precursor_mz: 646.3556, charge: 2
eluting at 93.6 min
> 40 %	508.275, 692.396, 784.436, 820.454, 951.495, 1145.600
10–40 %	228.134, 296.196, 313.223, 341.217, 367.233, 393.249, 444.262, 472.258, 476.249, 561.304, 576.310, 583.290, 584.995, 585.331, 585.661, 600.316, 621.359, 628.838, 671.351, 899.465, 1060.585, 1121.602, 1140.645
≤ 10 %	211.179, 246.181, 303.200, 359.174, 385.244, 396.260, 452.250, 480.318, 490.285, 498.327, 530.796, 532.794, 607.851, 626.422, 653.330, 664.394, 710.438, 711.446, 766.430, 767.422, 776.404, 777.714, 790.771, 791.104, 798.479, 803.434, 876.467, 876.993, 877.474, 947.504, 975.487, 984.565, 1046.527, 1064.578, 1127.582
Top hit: GIGLMQAIDFVK [70%] / GLGLMQAIDFVK [30%]
The sequence fits with Ile and with Leu.
Peak assignments for the leading candidate: 951.495 y8+, 508.275 y4+, 820.454 y7+, 1145.600 b11+, 692.396 y6+, 784.436 b8+, 1121.602 y10+, 472.258 b5+, 621.359 y5+, 313.223 a4+, 561.304 y10++, 393.249 y3+, 341.217 b4+, 899.465 b9+, 444.262 a5+, 600.316 b6+, 671.351 b7+, 583.290 b6-NH3+, 476.249 y8++, 228.134 b3+, 1046.527 b10+, 246.181 y2+, 766.430 b8-H2O+, 803.434 y7-NH3+, 532.794 y9++, 1064.578 y9+, 1127.582 b11-H2O+

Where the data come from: The study develops a proteomic stable isotope probing method that identifies and quantifies 15N incorporation into thousands of proteins from microbial community samples. It was validated with acid mine drainage biofilm standards of known 15N enrichment and then used to follow 15N flow from established into regrowing biofilms over time. These runs are repeat injections of one dynamic SIP sample at the first time point. The sample: organism: acid mine drainage microbial community; material: biofilm; time: time point 0; setting: laboratory bioreactor, 40 °C, aerobic. The digesting enzyme was trypsin. Acquired on LTQ Orbitrap Velos with CID.